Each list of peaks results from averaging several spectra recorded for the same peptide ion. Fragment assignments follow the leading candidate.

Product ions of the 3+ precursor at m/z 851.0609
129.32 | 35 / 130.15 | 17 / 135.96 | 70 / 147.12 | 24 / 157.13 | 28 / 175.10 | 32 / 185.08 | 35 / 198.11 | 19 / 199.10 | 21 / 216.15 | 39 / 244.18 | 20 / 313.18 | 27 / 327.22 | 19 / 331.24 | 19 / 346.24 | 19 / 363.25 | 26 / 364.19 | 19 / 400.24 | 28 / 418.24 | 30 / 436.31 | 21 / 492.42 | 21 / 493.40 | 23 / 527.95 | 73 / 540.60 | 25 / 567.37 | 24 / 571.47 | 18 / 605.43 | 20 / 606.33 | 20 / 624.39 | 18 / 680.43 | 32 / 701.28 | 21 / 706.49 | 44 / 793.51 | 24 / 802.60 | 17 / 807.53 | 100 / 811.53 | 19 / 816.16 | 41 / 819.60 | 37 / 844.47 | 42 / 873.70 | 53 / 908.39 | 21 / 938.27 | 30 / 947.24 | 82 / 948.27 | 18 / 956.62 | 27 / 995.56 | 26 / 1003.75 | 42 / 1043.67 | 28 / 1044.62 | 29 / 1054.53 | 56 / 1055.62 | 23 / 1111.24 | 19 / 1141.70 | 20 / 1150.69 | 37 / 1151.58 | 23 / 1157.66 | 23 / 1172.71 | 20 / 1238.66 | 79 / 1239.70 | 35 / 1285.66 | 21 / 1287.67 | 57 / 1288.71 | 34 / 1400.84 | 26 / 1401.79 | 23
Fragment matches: 147.12 (y1 +K), 363.25 (y3 +SE), 492.42 (y4 +E), 605.43 (y5 +L), 706.49 (y6 +T), 819.60 (y7 +I), 956.62 (y8 +H), 1043.67 (y9 +S), 1172.71 (y10 +E), 1287.67 (y11 +D), 1400.84 (y12 +I), 701.28 (y12^2), 816.16 (y14^2 +TE), 873.70 (y15^2 +D), 947.24 (y16^2 +F), 1003.75 (y17^2 +I), 1111.24 (y19^2 +SQ), 331.24 (b3 +DSQ), 418.24 (b4 +S), 129.32 (y1-18), 346.24 (y3-17), 802.60 (y7-17), 185.08 (b2-18), 313.18 (b3-18), 400.24 (b4-18), 175.10 (a2), 1288.71 (y11 13C), 1401.79 (y12 13C)
Possible peptides:
1. DSQSQIFDTEIDESHITLESEK (0.99)
Modified residues: none
Chemical formula: C107H167N27O45
Calculated mass: 2550.1609 Da
Backbone bonds with an ion: 17 of 21

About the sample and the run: The sample is from Zea mays. The technique used to fragment the peptides was HCD. Fragment m/z values are accurate only to about 0.5.